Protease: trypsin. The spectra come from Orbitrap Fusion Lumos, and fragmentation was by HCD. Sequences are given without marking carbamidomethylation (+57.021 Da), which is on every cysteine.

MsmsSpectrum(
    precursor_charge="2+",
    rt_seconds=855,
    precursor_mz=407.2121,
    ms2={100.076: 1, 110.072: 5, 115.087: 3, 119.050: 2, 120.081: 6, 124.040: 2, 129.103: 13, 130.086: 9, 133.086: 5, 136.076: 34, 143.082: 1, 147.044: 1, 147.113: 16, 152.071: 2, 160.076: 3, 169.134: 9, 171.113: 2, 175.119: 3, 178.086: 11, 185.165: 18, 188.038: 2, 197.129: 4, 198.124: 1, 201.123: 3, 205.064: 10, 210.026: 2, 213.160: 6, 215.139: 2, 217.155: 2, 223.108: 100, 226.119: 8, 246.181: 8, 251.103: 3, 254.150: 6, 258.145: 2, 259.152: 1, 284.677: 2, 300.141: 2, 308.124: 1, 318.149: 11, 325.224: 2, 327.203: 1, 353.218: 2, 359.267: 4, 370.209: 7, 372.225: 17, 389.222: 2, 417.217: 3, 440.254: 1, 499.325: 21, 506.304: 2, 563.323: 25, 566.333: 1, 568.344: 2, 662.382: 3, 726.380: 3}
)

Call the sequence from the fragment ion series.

With m/z 407.2121 and charge 2+, the precursor has a neutral mass of 812.410 Da.

y ladder, read from the C-terminal end, beginning with water plus a proton (19.018):
y1 147.113: +128.095 = K
y2 246.181: +99.068 = V
y3 359.267: +113.086 = L/I
y4 506.304: +147.037 = M(+15.99)
y5 563.323: +57.019 = G
y6 726.380: +163.057 = Y
From the final y ion to the whole peptide (MH+): 87.04 = S

b ions: N-terminus first, starting mass one proton (1.007):
b2 251.103: +250.096 = a mass that would fit S + Y
b3 308.124: +57.021 = G

matched_peptide = SYGM[+15.9949]LVK; calculated_mass = 812.410 Da. Note that the steps do not separate L from I.

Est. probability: 99%
Assigned peaks: 129.103 y1-H2O, 130.086 y1-NH3, 136.076 imm(Y), 147.113 y1, 185.165 int LV-CO, 205.064 int GM[+15.9949], 213.160 int LV, 223.108 a2, 246.181 y2, 251.103 b2, 308.124 b3, 318.149 int GM[+15.9949]L, 359.267 y3, 417.217 int GM[+15.9949]LV, 499.325 y5-CH4SO, 506.304 y4, 563.323 y5, 726.380 y6